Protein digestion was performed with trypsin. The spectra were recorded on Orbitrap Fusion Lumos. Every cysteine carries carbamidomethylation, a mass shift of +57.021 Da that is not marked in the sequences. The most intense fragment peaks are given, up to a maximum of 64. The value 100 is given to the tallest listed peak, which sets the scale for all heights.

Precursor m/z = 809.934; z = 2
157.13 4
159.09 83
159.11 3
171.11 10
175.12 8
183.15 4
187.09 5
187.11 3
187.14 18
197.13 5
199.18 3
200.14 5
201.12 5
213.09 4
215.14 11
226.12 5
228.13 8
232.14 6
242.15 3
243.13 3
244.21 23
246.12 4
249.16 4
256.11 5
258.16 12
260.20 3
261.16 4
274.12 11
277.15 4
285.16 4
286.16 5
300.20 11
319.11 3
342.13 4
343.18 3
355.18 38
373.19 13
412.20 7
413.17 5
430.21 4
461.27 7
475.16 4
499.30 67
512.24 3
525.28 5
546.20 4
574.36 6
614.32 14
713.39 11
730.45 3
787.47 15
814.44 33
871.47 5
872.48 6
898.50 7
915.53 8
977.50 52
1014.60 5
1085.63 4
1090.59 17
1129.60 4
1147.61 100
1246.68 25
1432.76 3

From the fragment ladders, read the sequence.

The 2+ precursor ion, m/z 809.934, has neutral mass 1617.853 Da.

From a start of water plus a proton (19.018), the y ions read from the C-terminal end:
y1 175.12: +156.10 = R
y2 232.14: +57.02 = G
y(n) 499.30: +267.16 = an unresolved gap
y(n) 614.32: +115.02 = D
y(n) 713.39: +99.07 = V
y(n) 814.44: +101.05 = T
y(n) 977.50: +163.06 = Y
y(n) 1090.59: +113.09 = L/I
y(n) 1147.61: +57.02 = G
y(n) 1246.68: +99.07 = V
y(n) 1432.76: +186.08 = W
Gap from the last y ion to MH+: 186.10 = a gap that could be S + V

With a proton (1.007) as the starting point, the b ladder from the N-terminus reads:
b2 187.11: +186.10 = a gap that could be S + V
b3 373.19: +186.08 = W

Combined: {186.10}WVGLYTVD{267.16}GR. These steps give only the mass of each gap. Each L may be isoleucine.

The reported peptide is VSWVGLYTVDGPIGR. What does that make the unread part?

VS weighs 186.100, for the gap of 186.10.
GPI weighs 267.158, for the gap of 267.16.
Whole peptide: calculated 1617.851 Da, measured 1617.853.

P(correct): 99%
Fragment matches: 159.09 imm(W), 159.11 a2, 171.11 internal-GL, 175.12 y1, 187.11 b2, 201.12 internal-TV, 232.14 y2, 246.12 internal-SW-CO, 249.16 internal-LY-CO, 256.11 internal-SW-H2O, 258.16 internal-WV-CO, 274.12 internal-SW, 277.15 internal-LY, 286.16 internal-WV, 343.18 internal-WVG, 355.18 b3-H2O, 373.19 b3, 430.21 internal-SWVG, 499.30 y5, 614.32 y6, 713.39 y7, 814.44 y8, 977.50 y9, 1090.59 y10, 1129.60 y11-H2O, 1147.61 y11, 1246.68 y12, 1432.76 y13